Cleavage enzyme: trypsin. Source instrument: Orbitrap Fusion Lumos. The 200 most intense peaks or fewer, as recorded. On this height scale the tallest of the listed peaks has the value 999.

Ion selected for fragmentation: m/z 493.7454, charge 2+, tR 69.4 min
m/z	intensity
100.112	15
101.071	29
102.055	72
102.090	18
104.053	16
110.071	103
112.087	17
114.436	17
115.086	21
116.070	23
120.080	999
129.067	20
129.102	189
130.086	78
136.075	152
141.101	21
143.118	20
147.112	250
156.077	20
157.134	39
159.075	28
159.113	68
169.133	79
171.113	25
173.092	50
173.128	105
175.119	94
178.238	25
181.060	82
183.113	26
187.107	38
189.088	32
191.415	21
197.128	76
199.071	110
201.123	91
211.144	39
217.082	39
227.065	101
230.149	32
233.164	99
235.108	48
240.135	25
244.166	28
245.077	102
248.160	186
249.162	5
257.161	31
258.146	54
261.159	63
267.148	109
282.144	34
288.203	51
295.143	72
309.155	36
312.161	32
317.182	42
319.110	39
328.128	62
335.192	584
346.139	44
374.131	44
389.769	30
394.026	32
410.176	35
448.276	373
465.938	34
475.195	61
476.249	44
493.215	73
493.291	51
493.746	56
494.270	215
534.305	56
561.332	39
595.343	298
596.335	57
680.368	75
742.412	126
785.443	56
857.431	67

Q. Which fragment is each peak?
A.
147.11,y1
248.16,y2
335.19,y3
448.28,y4
595.34,y5
742.41,y6
857.43,y7
245.08,b2
129.10,y1-H2O
130.09,y1-NH3
230.15,y2-H2O
317.18,y3-H2O
227.07,b2-H2O
374.13,b3-H2O
102.06,a1
217.08,a2
493.75,p(2+)
173.13,internal IS-CO
183.11,internal IS-H2O
189.09,internal ST
201.12,internal IS
233.16,internal FI-CO
261.16,internal FI
267.15,internal FF-CO
295.14,internal FF
120.08,F immonium
249.16,y2 M+1

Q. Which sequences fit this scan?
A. EDFFISTK, probability 0.99

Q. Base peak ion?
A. What appears at m/z 120.080 is F immonium, namely the immonium ion of phenylalanine.